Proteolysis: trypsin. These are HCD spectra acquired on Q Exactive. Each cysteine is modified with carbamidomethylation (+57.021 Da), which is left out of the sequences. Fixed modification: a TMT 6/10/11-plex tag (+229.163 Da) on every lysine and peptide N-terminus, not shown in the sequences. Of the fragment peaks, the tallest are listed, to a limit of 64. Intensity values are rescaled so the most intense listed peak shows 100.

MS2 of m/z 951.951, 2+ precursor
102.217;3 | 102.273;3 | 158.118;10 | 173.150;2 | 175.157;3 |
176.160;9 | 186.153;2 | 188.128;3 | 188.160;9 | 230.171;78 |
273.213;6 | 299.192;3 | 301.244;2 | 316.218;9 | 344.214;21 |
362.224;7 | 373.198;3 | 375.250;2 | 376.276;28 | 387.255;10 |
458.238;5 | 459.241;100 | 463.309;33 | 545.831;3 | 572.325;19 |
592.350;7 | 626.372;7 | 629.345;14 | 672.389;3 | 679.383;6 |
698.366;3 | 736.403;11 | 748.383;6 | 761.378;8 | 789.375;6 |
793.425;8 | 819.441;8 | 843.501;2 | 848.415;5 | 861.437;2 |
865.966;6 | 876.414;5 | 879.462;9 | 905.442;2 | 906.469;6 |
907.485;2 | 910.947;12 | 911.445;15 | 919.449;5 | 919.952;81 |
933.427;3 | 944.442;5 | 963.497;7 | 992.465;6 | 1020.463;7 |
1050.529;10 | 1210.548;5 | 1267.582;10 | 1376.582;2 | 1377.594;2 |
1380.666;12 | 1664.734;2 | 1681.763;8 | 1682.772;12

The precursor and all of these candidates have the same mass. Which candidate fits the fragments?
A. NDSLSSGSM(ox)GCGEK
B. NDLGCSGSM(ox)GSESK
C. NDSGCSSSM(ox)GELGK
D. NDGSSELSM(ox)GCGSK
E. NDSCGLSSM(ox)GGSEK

NDLGCSGSM(ox)GSESK, option B. Match counts for b and y ions: 3 for A, 13 for B, 3 for C, 4 for D and 5 for E.

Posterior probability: 0.99
Fragment assignments: 230.171 tag ion, 316.218 a1, 344.214 b1, 376.276 y1, 459.241 b2, 463.309 y2, 572.325 b3, 592.350 y3, 629.345 b4, 679.383 y4, 736.403 y5, 761.378 a5, 789.375 b5, 819.441 y6-CH4SO, 848.415 a6, 876.414 b6, 905.442 a7, 906.469 y7-CH4SO, 919.952 prec-CH4SO(2+), 933.427 b7, 963.497 y8-CH4SO, 992.465 a8, 1020.463 b8, 1050.529 y9-CH4SO, 1267.582 y11-CH4SO, 1380.666 y12-CH4SO